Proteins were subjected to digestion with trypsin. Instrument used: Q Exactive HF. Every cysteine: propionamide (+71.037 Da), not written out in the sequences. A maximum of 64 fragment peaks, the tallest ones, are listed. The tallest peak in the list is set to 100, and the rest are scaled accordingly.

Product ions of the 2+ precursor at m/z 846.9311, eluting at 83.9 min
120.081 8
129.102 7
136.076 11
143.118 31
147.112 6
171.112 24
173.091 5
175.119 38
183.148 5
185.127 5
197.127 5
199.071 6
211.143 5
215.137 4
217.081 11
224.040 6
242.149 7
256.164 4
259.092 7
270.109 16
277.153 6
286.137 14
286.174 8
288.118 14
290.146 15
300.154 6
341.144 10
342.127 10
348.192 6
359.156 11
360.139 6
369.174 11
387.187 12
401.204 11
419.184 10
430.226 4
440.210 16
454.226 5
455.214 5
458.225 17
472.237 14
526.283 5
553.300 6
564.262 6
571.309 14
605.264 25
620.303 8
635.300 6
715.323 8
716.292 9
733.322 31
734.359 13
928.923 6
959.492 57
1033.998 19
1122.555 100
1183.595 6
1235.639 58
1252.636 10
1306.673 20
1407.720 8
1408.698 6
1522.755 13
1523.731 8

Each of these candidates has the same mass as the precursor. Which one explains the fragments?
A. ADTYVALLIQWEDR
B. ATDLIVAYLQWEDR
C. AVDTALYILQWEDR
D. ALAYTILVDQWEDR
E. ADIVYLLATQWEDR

Best fit: C
Matched b and y ions by option: 8 for A, 8 for B, 17 for C, 7 for D and 6 for E.

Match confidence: 99%
Ions assigned: 175.119 y1, 290.146 y2, 419.184 y3, 605.264 y4, 733.322 y5, 959.492 y7, 1122.555 y8, 1235.639 y9, 1306.673 y10, 1407.720 y11, 1522.755 y12, 171.112 b2, 286.137 b3, 387.187 b4, 458.225 b5, 571.309 b6, 734.359 b7, 715.323 y5-H2O, 716.292 y5-NH3, 369.174 b4-H2O, 440.210 b5-H2O, 553.300 b6-H2O, 143.118 a2, 430.226 a5, 173.091 internal TA, 185.127 internal AL, 199.071 internal DT-H2O, 217.081 internal DT, 242.149 internal LQ, 270.109 internal DTA-H2O, 277.153 internal LY, 286.174 internal TAL, 288.118 internal DTA, 348.192 internal ALY, 401.204 internal DTAL, 136.076 imm Y